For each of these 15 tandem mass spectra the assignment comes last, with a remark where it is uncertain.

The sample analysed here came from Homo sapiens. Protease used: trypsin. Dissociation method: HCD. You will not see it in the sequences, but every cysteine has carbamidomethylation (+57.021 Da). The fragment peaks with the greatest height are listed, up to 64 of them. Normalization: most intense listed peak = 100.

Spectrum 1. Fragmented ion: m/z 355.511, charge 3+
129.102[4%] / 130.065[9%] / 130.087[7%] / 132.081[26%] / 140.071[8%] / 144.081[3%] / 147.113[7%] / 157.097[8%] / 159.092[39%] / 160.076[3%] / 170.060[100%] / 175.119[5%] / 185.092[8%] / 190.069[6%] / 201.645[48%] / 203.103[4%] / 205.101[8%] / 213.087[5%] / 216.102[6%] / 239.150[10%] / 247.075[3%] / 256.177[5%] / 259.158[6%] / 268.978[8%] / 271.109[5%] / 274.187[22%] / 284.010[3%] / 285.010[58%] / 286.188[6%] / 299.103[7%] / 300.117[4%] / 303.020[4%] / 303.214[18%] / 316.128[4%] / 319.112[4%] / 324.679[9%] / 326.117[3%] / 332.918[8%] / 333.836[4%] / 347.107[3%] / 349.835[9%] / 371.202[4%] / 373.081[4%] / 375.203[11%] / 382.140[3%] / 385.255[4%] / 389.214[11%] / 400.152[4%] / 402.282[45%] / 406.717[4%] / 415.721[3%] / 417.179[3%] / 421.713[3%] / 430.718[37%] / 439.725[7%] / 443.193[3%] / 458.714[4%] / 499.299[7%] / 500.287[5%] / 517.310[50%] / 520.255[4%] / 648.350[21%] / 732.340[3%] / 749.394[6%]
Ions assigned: 147.113 = y1, 303.214 = y2, 402.282 = y3, 201.645 = y3 2+, 517.310 = y4, 259.158 = y4 2+, 648.350 = y5, 324.679 = y5 2+, 749.394 = y6, 375.203 = y6 2+, 439.725 = y7 2+, 316.128 = b2, 417.179 = b3, 129.102 = y1-H2O, 130.087 = y1-NH3, 286.188 = y2-NH3, 385.255 = y3-NH3, 499.299 = y4-H2O, 500.287 = y4-NH3, 430.718 = y7-H2O 2+, 349.835 = prec-NH3 3+, 247.075 = internal MD, 256.177 = internal VR, 371.202 = internal DVR, 159.092 = immonium W
Peptide: WETMDVRK
Match confidence: 99%
Modifications: none; Calculated mass: 1063.5121 Da; Bond coverage: 7 of 7

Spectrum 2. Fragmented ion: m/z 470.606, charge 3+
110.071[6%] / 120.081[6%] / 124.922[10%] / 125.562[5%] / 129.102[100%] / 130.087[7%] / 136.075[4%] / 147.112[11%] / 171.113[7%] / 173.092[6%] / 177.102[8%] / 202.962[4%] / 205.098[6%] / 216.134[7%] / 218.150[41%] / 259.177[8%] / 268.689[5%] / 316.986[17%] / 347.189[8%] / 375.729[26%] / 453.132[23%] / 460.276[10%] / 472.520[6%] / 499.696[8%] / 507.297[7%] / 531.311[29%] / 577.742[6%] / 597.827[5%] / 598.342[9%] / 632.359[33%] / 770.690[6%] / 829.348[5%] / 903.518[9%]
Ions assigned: 147.112 = y1, 218.150 = y2, 347.189 = y3, 460.276 = y4, 531.311 = y5, 632.359 = y6, 903.518 = y9, 216.134 = b2, 507.297 = b4, 129.102 = y1-H2O, 130.087 = y1-NH3, 136.075 = immonium Y
Peptide: SKYKASITALEAK
Match confidence: 99%
Modifications: none; Calculated mass: 1408.7926 Da; Bond coverage: 8 of 12

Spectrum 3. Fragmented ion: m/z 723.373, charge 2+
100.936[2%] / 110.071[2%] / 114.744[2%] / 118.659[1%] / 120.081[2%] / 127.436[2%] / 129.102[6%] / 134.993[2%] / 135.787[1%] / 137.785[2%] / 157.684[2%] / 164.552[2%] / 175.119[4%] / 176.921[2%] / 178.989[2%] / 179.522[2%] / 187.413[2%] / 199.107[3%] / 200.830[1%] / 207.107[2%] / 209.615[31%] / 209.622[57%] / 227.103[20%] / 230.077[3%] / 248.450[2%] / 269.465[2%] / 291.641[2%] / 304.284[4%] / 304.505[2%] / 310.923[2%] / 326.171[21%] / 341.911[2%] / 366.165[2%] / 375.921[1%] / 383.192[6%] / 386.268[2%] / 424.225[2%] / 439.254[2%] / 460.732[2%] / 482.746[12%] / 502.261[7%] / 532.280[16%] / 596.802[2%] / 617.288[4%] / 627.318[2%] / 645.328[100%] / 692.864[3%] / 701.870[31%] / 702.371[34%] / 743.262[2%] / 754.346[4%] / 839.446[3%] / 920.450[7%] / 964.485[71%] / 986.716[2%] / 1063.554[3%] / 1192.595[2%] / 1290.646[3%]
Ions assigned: 175.119 = y1, 502.261 = y4, 617.288 = y5, 754.346 = y6, 964.485 = y8, 482.746 = y8 2+, 1063.554 = y9, 532.280 = y9 2+, 1192.595 = y10, 596.802 = y10 2+, 645.328 = y11 2+, 383.192 = b3, 627.318 = b11-H2O 2+, 129.102 = a1, 199.107 = internal TP, 227.103 = internal PE, 326.171 = internal PEV, 439.254 = internal EVPL, 110.071 = immonium H
Peptide: [Carbamyl]-IPEVPLHDTPER
Match confidence: 99%
Modifications: carbamylation on the N-terminus; Calculated mass: 1444.7310 Da; Bond coverage: 8 of 11

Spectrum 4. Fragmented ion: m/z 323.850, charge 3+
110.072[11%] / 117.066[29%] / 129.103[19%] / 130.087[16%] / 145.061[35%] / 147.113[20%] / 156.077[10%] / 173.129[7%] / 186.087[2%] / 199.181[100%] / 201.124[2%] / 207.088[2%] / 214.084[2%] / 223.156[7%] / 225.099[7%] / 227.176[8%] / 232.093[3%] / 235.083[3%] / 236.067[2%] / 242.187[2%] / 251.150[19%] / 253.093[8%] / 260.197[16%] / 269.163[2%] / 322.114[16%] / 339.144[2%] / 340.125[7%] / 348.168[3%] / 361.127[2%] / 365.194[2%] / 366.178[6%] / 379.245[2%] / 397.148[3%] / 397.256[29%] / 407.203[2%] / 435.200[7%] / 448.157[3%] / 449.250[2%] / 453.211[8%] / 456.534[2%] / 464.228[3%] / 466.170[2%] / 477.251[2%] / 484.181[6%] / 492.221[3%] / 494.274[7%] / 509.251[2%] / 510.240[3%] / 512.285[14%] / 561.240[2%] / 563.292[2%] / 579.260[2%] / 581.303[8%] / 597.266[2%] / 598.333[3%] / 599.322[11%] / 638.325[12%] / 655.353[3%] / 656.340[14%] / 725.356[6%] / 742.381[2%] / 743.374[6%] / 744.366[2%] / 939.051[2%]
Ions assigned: 147.113 = y1, 260.197 = y2, 397.256 = y3, 512.285 = y4, 599.322 = y5, 656.340 = y6, 743.374 = y7, 227.176 = b2, 129.103 = y1-H2O, 130.087 = y1-NH3, 242.187 = y2-H2O, 379.245 = y3-H2O, 494.274 = y4-H2O, 581.303 = y5-H2O, 638.325 = y6-H2O, 725.356 = y7-H2O, 199.181 = a2, 117.066 = internal SG-CO, 145.061 = internal SG, 173.129 = internal IS-CO, 201.124 = internal IS, 214.084 = internal SGS-H2O, 223.156 = internal HL-CO, 225.099 = internal N[Deamidated]H-CO, 232.093 = internal SGS, 251.150 = internal HL, 253.093 = internal N[Deamidated]H, 322.114 = internal SN[Deamidated]H-H2O, 340.125 = internal SN[Deamidated]H, 366.178 = internal N[Deamidated]HL, 397.148 = internal GSN[Deamidated]H, 453.211 = internal SN[Deamidated]HL, 110.072 = immonium H
Peptide: LISGSN[Deamidated]HLK
Match confidence: 99%
Modifications: deamidation on N6; Calculated mass: 968.5291 Da; Bond coverage: 7 of 8

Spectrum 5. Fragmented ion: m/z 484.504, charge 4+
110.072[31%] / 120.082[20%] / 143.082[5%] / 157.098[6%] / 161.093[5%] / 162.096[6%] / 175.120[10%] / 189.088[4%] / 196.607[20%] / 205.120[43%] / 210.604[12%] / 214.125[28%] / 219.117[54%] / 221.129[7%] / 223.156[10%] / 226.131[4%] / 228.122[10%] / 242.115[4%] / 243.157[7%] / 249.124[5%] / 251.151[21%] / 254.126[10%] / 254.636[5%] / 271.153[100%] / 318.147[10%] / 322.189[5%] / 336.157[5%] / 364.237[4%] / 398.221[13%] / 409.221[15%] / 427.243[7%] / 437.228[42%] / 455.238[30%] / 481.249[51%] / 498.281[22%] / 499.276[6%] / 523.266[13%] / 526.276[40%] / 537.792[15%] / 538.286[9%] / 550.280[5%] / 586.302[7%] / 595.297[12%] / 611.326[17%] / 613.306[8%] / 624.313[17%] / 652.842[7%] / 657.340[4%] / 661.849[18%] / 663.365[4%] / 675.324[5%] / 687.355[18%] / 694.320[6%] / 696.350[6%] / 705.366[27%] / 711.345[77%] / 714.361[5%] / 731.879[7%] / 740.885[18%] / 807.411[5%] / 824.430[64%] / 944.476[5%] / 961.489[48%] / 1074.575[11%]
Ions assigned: 175.120 = y1, 322.189 = y2, 409.221 = y3, 523.266 = y4, 624.313 = y5, 711.345 = y6, 824.430 = y7, 961.489 = y8, 481.249 = y8 2+, 1074.575 = y9, 537.792 = y9 2+, 611.326 = y10 2+, 661.849 = y11 2+, 705.366 = y12 2+, 740.885 = y13 2+, 271.153 = b2, 455.238 = b4, 228.122 = b4 2+, 526.276 = b5, 613.306 = b6, 714.361 = b7, 807.411 = b15 2+, 694.320 = y6-NH3, 652.842 = y11-H2O 2+, 731.879 = y13-H2O 2+, 254.126 = b2-NH3, 437.228 = b4-H2O, 219.117 = b4-H2O 2+, 254.636 = b5-H2O 2+, 595.297 = b6-H2O, 696.350 = b7-H2O, 243.157 = a2, 427.243 = a4, 498.281 = a5, 161.093 = internal ST-CO, 189.088 = internal ST, 221.129 = internal TF-CO, 223.156 = internal LH-CO, 249.124 = internal TF, 251.151 = internal LH, 318.147 = internal STF-H2O, 336.157 = internal STF, 364.237 = internal LHL, 398.221 = internal FLH, 110.072 = immonium H, 120.082 = immonium F
Peptide: RNPSASTFLHLSTNSFR
Match confidence: 99%
Modifications: none; Calculated mass: 1933.9759 Da; Bond coverage: 14 of 16

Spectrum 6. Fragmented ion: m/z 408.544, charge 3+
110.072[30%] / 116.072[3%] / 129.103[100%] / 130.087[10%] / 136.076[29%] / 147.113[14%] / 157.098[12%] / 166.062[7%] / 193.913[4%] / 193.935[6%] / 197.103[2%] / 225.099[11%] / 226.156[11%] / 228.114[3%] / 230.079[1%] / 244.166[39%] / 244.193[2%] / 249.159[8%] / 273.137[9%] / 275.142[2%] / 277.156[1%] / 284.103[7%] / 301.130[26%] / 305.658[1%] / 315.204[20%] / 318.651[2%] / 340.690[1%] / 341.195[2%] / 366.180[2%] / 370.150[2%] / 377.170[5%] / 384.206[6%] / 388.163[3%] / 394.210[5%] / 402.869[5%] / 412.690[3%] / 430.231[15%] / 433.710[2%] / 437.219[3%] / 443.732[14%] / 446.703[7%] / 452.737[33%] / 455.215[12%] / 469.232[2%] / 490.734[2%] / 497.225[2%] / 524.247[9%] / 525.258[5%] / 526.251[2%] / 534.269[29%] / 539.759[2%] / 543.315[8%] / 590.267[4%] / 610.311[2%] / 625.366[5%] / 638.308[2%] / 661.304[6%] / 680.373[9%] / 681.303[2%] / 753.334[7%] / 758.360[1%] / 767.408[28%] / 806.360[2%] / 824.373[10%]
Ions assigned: 147.113 = y1, 244.166 = y2, 315.204 = y3, 430.231 = y4, 543.315 = y5, 680.373 = y6, 340.690 = y6 2+, 767.408 = y7, 384.206 = y7 2+, 452.737 = y8 2+, 534.269 = y9 2+, 157.098 = b1, 455.215 = b7 2+, 490.734 = b8 2+, 130.087 = y1-NH3, 226.156 = y2-H2O, 443.732 = y8-H2O 2+, 525.258 = y9-H2O 2+, 129.103 = a1, 402.869 = prec-NH3 3+, 197.103 = internal HS-CO, 225.099 = internal HS, 273.137 = internal YH-CO, 301.130 = internal YH, 366.180 = internal HID, 370.150 = internal YHS-H2O, 388.163 = internal YHS, 110.072 = immonium H, 136.076 = immonium Y
Peptide: [Carbamyl]-IYHSHIDAPK
Match confidence: 99%
Modifications: carbamylation on the N-terminus; Calculated mass: 1222.6095 Da; Bond coverage: 9 of 9

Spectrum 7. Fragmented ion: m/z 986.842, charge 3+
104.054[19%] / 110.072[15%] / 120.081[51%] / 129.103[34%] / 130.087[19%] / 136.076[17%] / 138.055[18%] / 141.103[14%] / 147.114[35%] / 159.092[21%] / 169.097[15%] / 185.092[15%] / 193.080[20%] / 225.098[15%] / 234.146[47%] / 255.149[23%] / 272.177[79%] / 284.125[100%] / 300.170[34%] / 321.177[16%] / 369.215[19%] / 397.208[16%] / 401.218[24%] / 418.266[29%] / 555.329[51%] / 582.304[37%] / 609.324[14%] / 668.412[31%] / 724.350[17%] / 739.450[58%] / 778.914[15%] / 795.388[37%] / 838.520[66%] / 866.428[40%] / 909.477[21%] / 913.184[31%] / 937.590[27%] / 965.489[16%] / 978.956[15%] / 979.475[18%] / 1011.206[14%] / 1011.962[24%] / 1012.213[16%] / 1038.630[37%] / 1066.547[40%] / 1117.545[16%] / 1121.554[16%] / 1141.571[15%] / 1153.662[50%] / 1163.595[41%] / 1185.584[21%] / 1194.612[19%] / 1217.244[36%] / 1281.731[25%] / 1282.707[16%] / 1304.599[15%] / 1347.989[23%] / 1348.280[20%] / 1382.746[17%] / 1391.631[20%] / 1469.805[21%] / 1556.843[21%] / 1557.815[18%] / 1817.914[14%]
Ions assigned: 147.114 = y1, 234.146 = y2, 418.266 = y4, 555.329 = y5, 668.412 = y6, 739.450 = y7, 838.520 = y8, 937.590 = y9, 1038.630 = y10, 1153.662 = y11, 1281.731 = y12, 1382.746 = y13, 1469.805 = y14, 1556.843 = y15, 778.914 = y15 2+, 1817.914 = y18, 909.477 = y18 2+, 1141.571 = b9, 129.103 = y1-H2O, 130.087 = y1-NH3, 1121.554 = y22-NH3 2+, 1185.584 = y23-NH3 2+, 110.072 = immonium H, 120.081 = immonium F, 159.092 = immonium W
Peptide: [Carbamyl]-WITKQQNAQGGFSSTQDTVVALHALSK
Match confidence: 95%
Modifications: carbamylation on the N-terminus; Calculated mass: 2957.4995 Da; Bond coverage: 15 of 26

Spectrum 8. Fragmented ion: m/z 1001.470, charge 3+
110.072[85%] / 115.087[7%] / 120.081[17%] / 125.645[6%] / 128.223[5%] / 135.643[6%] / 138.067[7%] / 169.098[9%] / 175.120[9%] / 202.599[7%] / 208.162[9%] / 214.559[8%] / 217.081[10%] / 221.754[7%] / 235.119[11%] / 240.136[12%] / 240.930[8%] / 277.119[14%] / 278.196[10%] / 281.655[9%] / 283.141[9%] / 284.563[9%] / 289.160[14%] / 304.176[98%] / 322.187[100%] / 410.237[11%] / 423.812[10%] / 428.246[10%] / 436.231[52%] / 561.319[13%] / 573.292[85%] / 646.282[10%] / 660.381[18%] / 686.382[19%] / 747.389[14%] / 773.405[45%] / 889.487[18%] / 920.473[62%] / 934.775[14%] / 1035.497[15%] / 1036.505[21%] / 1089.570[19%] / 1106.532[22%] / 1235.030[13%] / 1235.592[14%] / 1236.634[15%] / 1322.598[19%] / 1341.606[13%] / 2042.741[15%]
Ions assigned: 175.120 = y1, 289.160 = y2, 436.231 = y3, 573.292 = y4, 686.382 = y5, 773.405 = y6, 920.473 = y7, 1035.497 = y8, 1106.532 = y9, 1235.592 = y10, 1322.598 = y11, 322.187 = b3, 561.319 = b6, 660.381 = b7, 889.487 = b10, 1089.570 = b12, 1236.634 = b13, 304.176 = b3-H2O, 169.098 = internal PA, 217.081 = internal ES, 235.119 = internal HP, 240.136 = internal PAA, 277.119 = internal EF, 110.072 = immonium H, 120.081 = immonium F
Peptide: ALHPAAVSAAAEFEN[Deamidated]AESEADFSIHFNR
Match confidence: 95%
Also possible: ALHPAAVSAAAEFENAESEADFSIHFNR at M+1 (prob. 5%)
Modifications: deamidation on N15; Calculated mass: 3001.3842 Da; Bond coverage: 17 of 27

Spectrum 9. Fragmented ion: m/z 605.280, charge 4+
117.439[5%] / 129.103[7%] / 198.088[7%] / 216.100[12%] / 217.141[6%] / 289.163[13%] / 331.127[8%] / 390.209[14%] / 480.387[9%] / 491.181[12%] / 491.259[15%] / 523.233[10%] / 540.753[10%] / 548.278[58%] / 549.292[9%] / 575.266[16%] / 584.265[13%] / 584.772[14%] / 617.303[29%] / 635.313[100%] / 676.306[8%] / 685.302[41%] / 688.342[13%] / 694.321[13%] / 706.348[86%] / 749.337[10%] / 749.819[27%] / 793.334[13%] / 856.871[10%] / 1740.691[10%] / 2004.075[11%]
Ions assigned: 289.163 = y3, 390.209 = y4, 491.259 = y5, 548.278 = y6, 635.313 = y7, 706.348 = y8, 540.753 = b10 2+, 584.265 = b11 2+, 685.302 = b13 2+, 749.337 = b14 2+, 856.871 = b16 2+, 617.303 = y7-H2O, 688.342 = y8-H2O, 575.266 = b11-H2O 2+, 198.088 = internal QS-H2O, 216.100 = internal QS, 331.127 = internal SDQ, 584.772 = b11 2+ 13C
Peptide: VKHLDGEEDGSSDQSQASGTTGGR
Match confidence: 90%
Modifications: none; Calculated mass: 2417.0691 Da; Bond coverage: 10 of 23

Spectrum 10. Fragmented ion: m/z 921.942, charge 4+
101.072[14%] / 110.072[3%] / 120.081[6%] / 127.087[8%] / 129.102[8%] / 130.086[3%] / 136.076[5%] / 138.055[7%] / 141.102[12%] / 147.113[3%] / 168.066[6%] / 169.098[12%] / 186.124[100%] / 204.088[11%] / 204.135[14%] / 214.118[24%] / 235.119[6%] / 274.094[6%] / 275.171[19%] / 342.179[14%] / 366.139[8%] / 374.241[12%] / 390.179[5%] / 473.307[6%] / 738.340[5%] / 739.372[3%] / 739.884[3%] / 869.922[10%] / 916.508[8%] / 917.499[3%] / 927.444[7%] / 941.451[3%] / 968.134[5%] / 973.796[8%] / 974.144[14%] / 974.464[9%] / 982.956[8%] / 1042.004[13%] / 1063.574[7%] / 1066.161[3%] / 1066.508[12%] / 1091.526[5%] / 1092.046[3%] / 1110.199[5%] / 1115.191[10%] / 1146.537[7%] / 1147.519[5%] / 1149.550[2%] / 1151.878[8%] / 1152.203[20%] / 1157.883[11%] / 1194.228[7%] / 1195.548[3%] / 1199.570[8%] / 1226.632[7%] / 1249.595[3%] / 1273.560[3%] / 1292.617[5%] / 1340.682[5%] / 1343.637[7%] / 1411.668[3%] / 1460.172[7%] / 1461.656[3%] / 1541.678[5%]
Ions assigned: 147.113 = y1, 204.135 = y2, 275.171 = y3, 374.241 = y4, 473.307 = y5, 916.508 = y10, 1063.574 = y11, 1226.632 = y12, 1340.682 = y13, 739.372 = y14 2+, 869.922 = y16 2+, 927.444 = y17 2+, 1042.004 = y19 2+, 1091.526 = y20 2+, 1199.570 = y22 2+, 1292.617 = y24 2+, 1411.668 = y26 2+, 941.451 = y26 3+, 1460.172 = y27 2+, 973.796 = y27 3+, 1066.161 = y29 3+, 1115.191 = y30 3+, 1157.883 = y31 3+, 214.118 = b2, 342.179 = b3, 129.102 = y1-H2O, 130.086 = y1-NH3, 982.956 = y18-NH3 2+, 1541.678 = b27-NH3 2+, 186.124 = a2, 235.119 = internal PH, 390.179 = internal QFN, 101.072 = immonium Q, 110.072 = immonium H, 120.081 = immonium F, 136.076 = immonium Y
Peptide: NVQFNYPHTSVTDVTQN[Deamidated]NFHNYFGGSEIVVAGK
Match confidence: 75%
Also possible: NVQFNYPHTSVTDVTQNN[Deamidated]FHNYFGGSEIVVAGK (prob. 20%)

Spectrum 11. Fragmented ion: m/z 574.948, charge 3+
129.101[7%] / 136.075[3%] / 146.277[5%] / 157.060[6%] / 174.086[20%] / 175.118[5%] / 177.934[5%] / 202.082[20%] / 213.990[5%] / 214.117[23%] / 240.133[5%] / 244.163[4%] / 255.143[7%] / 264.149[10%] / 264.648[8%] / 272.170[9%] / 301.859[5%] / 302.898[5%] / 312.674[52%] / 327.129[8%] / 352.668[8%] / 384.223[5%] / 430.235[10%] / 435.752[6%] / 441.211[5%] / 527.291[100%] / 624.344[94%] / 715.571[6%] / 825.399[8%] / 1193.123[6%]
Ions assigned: 175.118 = y1, 272.170 = y2, 430.235 = y4, 527.291 = y5, 264.149 = y5 2+, 624.344 = y6, 312.674 = y6 2+, 202.082 = b2, 255.143 = y2-NH3, 174.086 = a2, 327.129 = internal PN[Deamidated]N
Peptide: NSPN[Deamidated]NISGISNPPGTPR
Match confidence: 30%
Also possible: NSPNN[Deamidated]ISGISNPPGTPR (prob. 30%); NSPNNISGISN[Deamidated]PPGTPR (prob. 25%)

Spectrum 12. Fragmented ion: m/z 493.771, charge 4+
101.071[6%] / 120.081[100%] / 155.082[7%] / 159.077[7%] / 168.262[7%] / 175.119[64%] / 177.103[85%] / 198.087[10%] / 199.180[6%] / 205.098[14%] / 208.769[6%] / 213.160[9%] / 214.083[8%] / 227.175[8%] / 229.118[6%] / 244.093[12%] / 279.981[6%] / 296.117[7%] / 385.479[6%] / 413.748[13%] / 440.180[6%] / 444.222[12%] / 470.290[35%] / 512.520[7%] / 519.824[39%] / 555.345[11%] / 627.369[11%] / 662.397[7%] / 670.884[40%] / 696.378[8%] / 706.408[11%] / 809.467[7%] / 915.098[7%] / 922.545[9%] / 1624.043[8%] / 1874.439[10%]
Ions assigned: 175.119 = y1, 444.222 = y4, 413.748 = y7 2+, 470.290 = y8 2+, 519.824 = y9 2+, 555.345 = y10 2+, 627.369 = y12 2+, 670.884 = y13 2+, 706.408 = y14 2+, 205.098 = b2, 696.378 = y6-NH3, 809.467 = y7-NH3, 922.545 = y8-NH3, 177.103 = a2, 155.082 = internal PG, 159.077 = internal AS, 199.180 = internal LL-CO, 213.160 = internal VL, 227.175 = internal LL, 229.118 = internal LD, 244.093 = internal DQ, 101.071 = immonium Q, 120.081 = immonium F
Peptide: GFLDQASGSAVLLLRPGDR
Match confidence: 99%
Modifications: none; Calculated mass: 1971.0538 Da; Bond coverage: 10 of 18

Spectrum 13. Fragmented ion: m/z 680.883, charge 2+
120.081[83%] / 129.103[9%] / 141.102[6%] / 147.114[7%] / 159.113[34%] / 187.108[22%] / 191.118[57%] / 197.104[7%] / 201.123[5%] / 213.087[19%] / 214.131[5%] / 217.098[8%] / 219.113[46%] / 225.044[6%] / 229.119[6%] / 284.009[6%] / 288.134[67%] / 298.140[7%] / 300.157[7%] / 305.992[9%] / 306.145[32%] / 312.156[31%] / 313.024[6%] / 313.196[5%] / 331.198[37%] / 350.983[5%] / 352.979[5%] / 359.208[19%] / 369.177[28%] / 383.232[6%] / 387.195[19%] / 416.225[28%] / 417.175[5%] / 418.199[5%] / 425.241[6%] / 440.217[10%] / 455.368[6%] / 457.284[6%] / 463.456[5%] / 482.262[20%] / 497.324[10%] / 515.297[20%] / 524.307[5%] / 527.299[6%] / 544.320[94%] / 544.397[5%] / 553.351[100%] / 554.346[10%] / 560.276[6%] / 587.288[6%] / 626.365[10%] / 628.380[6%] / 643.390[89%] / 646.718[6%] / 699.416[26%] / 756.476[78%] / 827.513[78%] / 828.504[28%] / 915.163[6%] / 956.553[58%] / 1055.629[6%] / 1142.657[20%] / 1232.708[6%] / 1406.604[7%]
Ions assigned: 147.114 = y1, 331.198 = y3, 544.320 = y5, 643.390 = y6, 756.476 = y7, 827.513 = y8, 956.553 = y9, 1055.629 = y10, 1142.657 = y11, 219.113 = b2, 306.145 = b3, 129.103 = y1-H2O, 527.299 = y5-NH3, 626.365 = y6-NH3, 313.196 = y6-H2O 2+, 288.134 = b3-H2O, 587.288 = b6-H2O, 191.118 = a2, 159.113 = internal SV-CO, 187.108 = internal SV, 201.123 = internal VE-CO, 214.131 = internal GR, 229.119 = internal VE, 300.157 = internal VEA, 120.081 = immonium F
Peptide: AFSVEALVGRPSK
Match confidence: 99%
Modifications: none; Calculated mass: 1359.7510 Da; Bond coverage: 9 of 12

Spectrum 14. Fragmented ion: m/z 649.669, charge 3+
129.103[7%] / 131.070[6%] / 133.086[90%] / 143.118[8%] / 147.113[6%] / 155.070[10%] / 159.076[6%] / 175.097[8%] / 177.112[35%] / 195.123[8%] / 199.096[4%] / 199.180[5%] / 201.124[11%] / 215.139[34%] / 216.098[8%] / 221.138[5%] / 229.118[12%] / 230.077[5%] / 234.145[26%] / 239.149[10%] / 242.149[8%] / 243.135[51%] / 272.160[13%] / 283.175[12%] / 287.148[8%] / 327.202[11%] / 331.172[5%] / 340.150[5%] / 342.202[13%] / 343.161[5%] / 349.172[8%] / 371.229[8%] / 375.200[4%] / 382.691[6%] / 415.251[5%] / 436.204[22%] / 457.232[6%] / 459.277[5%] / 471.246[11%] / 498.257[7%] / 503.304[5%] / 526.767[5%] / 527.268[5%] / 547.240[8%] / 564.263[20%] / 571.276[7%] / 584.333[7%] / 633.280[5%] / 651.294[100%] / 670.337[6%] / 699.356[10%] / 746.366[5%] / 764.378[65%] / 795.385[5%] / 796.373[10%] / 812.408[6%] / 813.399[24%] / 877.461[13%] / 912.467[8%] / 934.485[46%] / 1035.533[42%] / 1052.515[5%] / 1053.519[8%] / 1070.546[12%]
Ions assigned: 147.113 = y1, 234.145 = y2, 349.172 = y3, 436.204 = y4, 564.263 = y5, 651.294 = y6, 764.378 = y7, 382.691 = y7 2+, 877.461 = y8, 934.485 = y9, 1035.533 = y10, 243.135 = b2, 342.202 = b3, 471.246 = b4, 584.333 = b5, 699.356 = b6, 813.399 = b7, 912.467 = b8, 1070.546 = b10, 129.103 = y1-H2O, 547.240 = y5-NH3, 633.280 = y6-H2O, 746.366 = y7-H2O, 795.385 = b7-H2O, 796.373 = b7-NH3, 1053.519 = b10-NH3, 215.139 = a2, 159.076 = internal TG, 201.124 = internal VT, 216.098 = internal SQ, 229.118 = internal Q[Deamidated]V, 230.077 = internal DN, 272.160 = internal TGL, 343.161 = internal LDN, 371.229 = internal VTGL, 457.232 = internal VELD
Peptide: LQ[Deamidated]VELDNVTGLLSQSDSK
Match confidence: 99%
Modifications: deamidation on Q2; Calculated mass: 1945.9844 Da; Bond coverage: 16 of 17

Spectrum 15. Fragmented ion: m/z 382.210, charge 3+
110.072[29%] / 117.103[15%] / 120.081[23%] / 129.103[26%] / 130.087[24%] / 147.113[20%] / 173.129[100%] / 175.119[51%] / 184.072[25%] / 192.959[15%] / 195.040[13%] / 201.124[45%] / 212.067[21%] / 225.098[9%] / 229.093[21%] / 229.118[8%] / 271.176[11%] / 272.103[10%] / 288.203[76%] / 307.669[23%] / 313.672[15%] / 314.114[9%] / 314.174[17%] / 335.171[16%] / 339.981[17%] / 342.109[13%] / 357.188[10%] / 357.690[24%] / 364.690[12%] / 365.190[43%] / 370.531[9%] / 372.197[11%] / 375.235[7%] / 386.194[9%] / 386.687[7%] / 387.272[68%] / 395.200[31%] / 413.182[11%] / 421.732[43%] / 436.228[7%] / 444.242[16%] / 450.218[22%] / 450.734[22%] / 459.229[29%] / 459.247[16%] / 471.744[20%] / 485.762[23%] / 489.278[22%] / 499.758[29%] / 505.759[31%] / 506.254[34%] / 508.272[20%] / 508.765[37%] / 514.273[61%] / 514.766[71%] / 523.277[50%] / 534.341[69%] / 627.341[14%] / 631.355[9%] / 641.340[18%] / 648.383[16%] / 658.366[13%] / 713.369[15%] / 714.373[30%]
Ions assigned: 175.119 = y1, 288.203 = y2, 387.272 = y3, 534.341 = y4, 271.176 = y2-NH3, 120.081 = immonium F
Peptide: [Acetyl]-GQQASPFVLR
Match confidence: 90%
Modifications: acetylation on the N-terminus; Calculated mass: 1143.6037 Da; Bond coverage: 4 of 9